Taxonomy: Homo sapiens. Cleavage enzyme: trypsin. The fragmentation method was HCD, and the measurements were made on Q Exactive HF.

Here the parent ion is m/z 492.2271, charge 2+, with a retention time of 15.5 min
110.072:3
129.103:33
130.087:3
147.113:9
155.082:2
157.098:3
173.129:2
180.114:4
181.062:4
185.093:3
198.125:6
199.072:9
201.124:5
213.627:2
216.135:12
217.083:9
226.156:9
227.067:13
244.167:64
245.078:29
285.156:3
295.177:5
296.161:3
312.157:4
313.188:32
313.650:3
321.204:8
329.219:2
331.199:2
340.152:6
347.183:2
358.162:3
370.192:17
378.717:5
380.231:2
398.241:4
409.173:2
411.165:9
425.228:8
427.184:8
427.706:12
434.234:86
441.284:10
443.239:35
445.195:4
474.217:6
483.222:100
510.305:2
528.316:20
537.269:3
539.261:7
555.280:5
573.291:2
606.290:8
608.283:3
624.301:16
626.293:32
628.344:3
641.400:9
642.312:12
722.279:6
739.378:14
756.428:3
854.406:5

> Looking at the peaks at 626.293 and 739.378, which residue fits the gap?
The residue mass of leucine or isoleucine (L/I) is 113.084, which matches the gap of 113.085.

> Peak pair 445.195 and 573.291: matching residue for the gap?
That is a gap of 128.096, so it matches lysine (K) (residue mass 128.095).

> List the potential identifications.
EDLSKS(ph)PK
Conf.: 0.99

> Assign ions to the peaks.
483.222 = parent-H2O^2, 244.167 = y2, 443.239 = parent-H3PO4^2, 129.103 = y1-H2O, 313.188 = y3-H3PO4, 626.293 = y5, 245.078 = b2, 528.316 = y5-H3PO4, 370.192 = y6^2, 739.378 = y6, 227.067 = b2-H2O, 427.706 = y7^2, 216.135 = internal SK, 642.312 = b6-H3PO4, 441.284 = y4-H3PO4, 226.156 = y2-H2O, 217.083 = a2, 411.165 = y3, 641.400 = y6-H3PO4, 147.113 = y1, 427.184 = b4-H2O, 321.204 = y6-H3PO4^2, 539.261 = y4, 722.279 = b6-H2O, 198.125 = internal SK-H2O, 340.152 = b3-H2O, 555.280 = b5-H2O, 201.124 = internal LS, 378.717 = y7-H3PO4^2, 854.406 = y7, 445.195 = b4, 358.162 = b3, 608.283 = y5-H2O, 756.428 = y7-H3PO4, 313.650 = y5^2, 130.087 = y1-NH3, 573.291 = b5, 173.129 = internal LS-CO, 329.219 = internal LSK

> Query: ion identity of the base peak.
Identity of m/z 483.222: parent-H2O^2 - the whole peptide after loss of water.

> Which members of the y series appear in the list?
y1, y2, y3, y4, y5, y6 and y7.

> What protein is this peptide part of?
Rho guanine nucleotide exchange factor 7 (ARHGEF7, Q14155), residues 671 to 678.